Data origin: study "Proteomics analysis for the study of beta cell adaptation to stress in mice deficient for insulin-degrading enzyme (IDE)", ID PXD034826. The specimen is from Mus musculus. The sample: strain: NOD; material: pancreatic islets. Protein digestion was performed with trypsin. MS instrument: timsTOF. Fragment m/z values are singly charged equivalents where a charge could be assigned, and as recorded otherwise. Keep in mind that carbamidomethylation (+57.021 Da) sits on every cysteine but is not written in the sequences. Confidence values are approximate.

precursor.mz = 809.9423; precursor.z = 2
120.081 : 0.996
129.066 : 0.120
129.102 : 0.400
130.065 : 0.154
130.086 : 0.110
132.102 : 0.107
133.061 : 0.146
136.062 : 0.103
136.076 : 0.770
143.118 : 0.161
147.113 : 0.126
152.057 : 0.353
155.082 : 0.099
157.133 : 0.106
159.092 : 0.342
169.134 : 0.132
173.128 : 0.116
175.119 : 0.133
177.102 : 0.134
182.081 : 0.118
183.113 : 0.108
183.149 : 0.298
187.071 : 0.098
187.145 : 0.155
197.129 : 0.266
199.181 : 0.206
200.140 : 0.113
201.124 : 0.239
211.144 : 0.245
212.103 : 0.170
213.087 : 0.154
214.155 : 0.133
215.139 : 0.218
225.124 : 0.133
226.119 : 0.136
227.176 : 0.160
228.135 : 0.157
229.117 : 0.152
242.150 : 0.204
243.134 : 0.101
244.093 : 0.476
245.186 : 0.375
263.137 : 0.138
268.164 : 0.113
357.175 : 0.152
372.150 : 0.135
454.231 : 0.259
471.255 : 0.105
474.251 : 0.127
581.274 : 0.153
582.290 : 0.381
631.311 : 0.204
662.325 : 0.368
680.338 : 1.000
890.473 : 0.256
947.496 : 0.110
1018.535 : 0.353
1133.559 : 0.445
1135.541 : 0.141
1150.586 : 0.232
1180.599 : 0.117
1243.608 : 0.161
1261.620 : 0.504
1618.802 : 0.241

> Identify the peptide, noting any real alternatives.
LDGHGTVPLGADQILL [very strong, 99%]

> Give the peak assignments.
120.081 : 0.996 [none]
129.066 : 0.120 [none]
129.102 : 0.400 [none]
130.065 : 0.154 [none]
130.086 : 0.110 [none]
132.102 : 0.107 [y1]
133.061 : 0.146 [none]
136.062 : 0.103 [none]
136.076 : 0.770 [none]
143.118 : 0.161 [none]
147.113 : 0.126 [none]
152.057 : 0.353 [none]
155.082 : 0.099 [none]
157.133 : 0.106 [none]
159.092 : 0.342 [none]
169.134 : 0.132 [none]
173.128 : 0.116 [none]
175.119 : 0.133 [none]
177.102 : 0.134 [none]
182.081 : 0.118 [none]
183.113 : 0.108 [none]
183.149 : 0.298 [none]
187.071 : 0.098 [none]
187.145 : 0.155 [none]
197.129 : 0.266 [none]
199.181 : 0.206 [none]
200.140 : 0.113 [none]
201.124 : 0.239 [a2]
211.144 : 0.245 [none]
212.103 : 0.170 [none]
213.087 : 0.154 [none]
214.155 : 0.133 [none]
215.139 : 0.218 [none]
225.124 : 0.133 [none]
226.119 : 0.136 [none]
227.176 : 0.160 [y2-H2O]
228.135 : 0.157 [none]
229.117 : 0.152 [b2]
242.150 : 0.204 [int. LGA]
243.134 : 0.101 [none]
244.093 : 0.476 [int. GAD]
245.186 : 0.375 [y2]
263.137 : 0.138 [none]
268.164 : 0.113 [int. PLG]
357.175 : 0.152 [int. DQI]
372.150 : 0.135 [int. GADQ]
454.231 : 0.259 [int. PLGAD]
471.255 : 0.105 [none]
474.251 : 0.127 [b10++]
581.274 : 0.153 [b6]
582.290 : 0.381 [int. PLGADQ]
631.311 : 0.204 [b13++]
662.325 : 0.368 [b7-H2O]
680.338 : 1.000 [b7]
890.473 : 0.256 [b9]
947.496 : 0.110 [b10]
1018.535 : 0.353 [b11]
1133.559 : 0.445 [b12]
1135.541 : 0.141 [none]
1150.586 : 0.232 [none]
1180.599 : 0.117 [none]
1243.608 : 0.161 [b13-H2O]
1261.620 : 0.504 [b13]
1618.802 : 0.241 [none]

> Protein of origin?
Phospholipid-transporting ATPase IA (Atp8a1, P70704), residues 237 to 252.

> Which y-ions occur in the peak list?
y1 and y2.

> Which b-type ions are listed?
b2, b6, b7, b9, b10, b11, b12 and b13.

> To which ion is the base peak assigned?
Ion: b7. m/z: 680.338. Corresponds to the first 7 residues (LDGHGTV), charge 1+.